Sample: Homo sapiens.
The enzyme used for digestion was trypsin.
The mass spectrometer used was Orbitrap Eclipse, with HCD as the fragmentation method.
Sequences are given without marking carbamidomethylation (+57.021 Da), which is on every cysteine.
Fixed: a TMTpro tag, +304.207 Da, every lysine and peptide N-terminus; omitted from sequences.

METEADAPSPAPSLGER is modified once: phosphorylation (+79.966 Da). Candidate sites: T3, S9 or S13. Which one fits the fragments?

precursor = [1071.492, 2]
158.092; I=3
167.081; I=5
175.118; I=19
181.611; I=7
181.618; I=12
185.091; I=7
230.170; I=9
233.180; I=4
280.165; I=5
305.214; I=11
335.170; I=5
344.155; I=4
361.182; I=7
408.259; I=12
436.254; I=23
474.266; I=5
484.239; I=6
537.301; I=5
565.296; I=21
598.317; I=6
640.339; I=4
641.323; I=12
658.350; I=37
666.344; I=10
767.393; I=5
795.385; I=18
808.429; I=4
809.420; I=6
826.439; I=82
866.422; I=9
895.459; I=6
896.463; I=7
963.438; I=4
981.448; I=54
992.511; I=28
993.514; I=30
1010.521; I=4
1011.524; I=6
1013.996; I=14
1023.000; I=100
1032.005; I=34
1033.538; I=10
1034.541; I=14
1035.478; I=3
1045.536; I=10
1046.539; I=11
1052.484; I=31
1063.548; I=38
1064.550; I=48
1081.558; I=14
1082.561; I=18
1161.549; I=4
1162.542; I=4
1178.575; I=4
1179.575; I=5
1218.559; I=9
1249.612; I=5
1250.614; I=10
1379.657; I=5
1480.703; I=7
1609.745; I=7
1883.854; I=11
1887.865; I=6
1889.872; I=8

With the modification on S9 there is a fit to y6+ at 658.350 and y8+ at 826.439; with it on S13 there is not. Placement on S9 fits b4+ at 795.385, b6+ at 981.448 and b7+ at 1052.484; placement on T3 does not. Answer: S9 (METEADAPS[+79.9663]PAPSLGER).

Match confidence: near certain
What each peak is:
826.439 y8+
981.448 b6+
1064.550 y11-H3PO4+ M+1
1063.548 y11-H3PO4+
658.350 y6+
1052.484 b7+
993.514 y10-H3PO4+ M+1
992.511 y10-H3PO4+
436.254 b1+
565.296 b2+
175.118 y1+
795.385 b4+
641.323 y6-NH3+
408.259 a1+
305.214 tag ion
666.344 b3+
1218.559 b9-H3PO4+
866.422 b5+
361.182 y3+
185.091 internal-PS
895.459 y9-H3PO4+
809.420 y8-NH3+
484.239 internal-PSLGE
537.301 a2+
474.266 y4+
167.081 internal-PS-H2O
767.393 a4+
1179.575 y12-H3PO4+ M+1
1249.612 y13-H3PO4+
963.438 b6-H2O+
344.155 y3-NH3+
808.429 y8-H2O+
1178.575 y12-H3PO4+
640.339 y6-H2O+
158.092 y1-NH3+